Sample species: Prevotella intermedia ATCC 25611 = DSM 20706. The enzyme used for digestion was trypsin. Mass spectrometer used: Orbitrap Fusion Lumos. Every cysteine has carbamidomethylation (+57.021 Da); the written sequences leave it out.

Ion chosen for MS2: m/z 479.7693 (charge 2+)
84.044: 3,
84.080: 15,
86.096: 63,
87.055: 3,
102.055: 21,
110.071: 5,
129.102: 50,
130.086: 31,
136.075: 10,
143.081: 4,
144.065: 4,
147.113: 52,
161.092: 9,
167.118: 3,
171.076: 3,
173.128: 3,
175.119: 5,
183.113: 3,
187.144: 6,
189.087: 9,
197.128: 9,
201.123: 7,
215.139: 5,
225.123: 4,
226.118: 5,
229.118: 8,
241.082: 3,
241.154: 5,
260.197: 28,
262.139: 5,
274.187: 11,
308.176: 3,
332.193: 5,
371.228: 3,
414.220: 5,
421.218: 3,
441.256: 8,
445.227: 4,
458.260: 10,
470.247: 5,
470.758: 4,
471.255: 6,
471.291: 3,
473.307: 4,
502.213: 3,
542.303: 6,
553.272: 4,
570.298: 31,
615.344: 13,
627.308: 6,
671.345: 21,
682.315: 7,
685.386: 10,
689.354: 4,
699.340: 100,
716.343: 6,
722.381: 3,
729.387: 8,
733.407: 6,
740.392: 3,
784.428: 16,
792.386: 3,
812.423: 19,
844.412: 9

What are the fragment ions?
E-18 immonium	84.044
K-17 immonium	84.080
L/I immonium	86.096
N immonium	87.055
E immonium	102.055
y1-18	129.102
y1-17	130.086
y1	147.113
y2	260.197
y3-18	371.228
b4	441.256
p-18^2	470.758
p-17^2	471.255
a5	542.303
b5-17	553.272
b5	570.298
a6	671.345
b6-17	682.315
b6	699.340
a7	784.428
b7	812.423

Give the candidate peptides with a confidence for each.
RLGNEEIK
Probability correct: 0.99
Alternatives: n/a
Further peaks fit a co-eluting peptide: IDNPSVGQK (2+), giving b2 229.118, y3 332.193, y6 615.344, y7 729.387, y8 844.412